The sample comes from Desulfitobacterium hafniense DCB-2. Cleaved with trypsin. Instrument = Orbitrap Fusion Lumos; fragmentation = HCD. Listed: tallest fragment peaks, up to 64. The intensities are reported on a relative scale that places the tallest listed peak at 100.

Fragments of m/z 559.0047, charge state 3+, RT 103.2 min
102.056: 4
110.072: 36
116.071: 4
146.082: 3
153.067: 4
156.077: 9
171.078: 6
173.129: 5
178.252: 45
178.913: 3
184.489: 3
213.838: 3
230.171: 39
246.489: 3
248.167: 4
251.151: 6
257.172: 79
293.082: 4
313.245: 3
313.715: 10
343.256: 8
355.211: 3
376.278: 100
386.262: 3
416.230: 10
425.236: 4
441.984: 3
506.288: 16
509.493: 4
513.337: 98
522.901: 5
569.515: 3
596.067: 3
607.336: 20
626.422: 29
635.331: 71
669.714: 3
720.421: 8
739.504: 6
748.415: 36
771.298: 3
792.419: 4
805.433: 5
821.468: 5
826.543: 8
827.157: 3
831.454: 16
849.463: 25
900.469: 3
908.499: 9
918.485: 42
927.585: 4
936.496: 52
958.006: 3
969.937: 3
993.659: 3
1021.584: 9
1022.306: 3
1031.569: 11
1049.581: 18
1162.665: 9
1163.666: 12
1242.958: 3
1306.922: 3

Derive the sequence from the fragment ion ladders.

Precursor (3+) at m/z 559.0047: neutral mass 1673.992 Da.

The y ions, taken from the C-terminus, build up from water plus a proton (19.018):
y1 376.278: +357.260 = K(+229.16)
y2 513.337: +137.059 = H
y3 626.422: +113.085 = L/I
y4 739.504: +113.082 = L/I
y5 826.543: +87.039 = S
y6 927.585: +101.042 = T
Difference between MH+ and the last y ion: 747.41 = residues not identified by this step

b ladder from the N-terminus, baseline proton = 1.007:
b1 343.256: +342.249 = L/I with the terminal +229.16
b2 506.288: +163.032 = M(+31.99)
b3 635.331: +129.043 = E
b4 748.415: +113.084 = L/I
b5 849.463: +101.048 = T
b6 936.496: +87.033 = S
b7 1049.581: +113.085 = L/I
b8 1162.665: +113.084 = L/I
From the final b ion to the full peptide (MH+, water subtracted): 494.32 = a gap that could be H + K(+229.16)

The peptide matched here is [TMT6plex]-LM[Dioxidation]EITSLLHK[TMT6plex]; its mass is calculated as 1673.979 Da. The mass differences alone cannot distinguish L from I.

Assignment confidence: highly likely, 90%
Ions assigned:
376.278,y1
513.337,y2
257.172,y2++
626.422,y3
313.715,y3++
739.504,y4
826.543,y5
927.585,y6
343.256,b1
506.288,b2
635.331,b3
748.415,b4
849.463,b5
936.496,b6
1049.581,b7
1162.665,b8
831.454,b5-H2O
918.485,b6-H2O
1031.569,b7-H2O
607.336,a3
720.421,a4
821.468,a5
908.499,a6
1021.584,a7
251.151,int. LH
293.082,int. M[Dioxidation]E
102.056,Imm-E
110.072,Imm-H
230.171,whole tag
1163.666,b8 M+1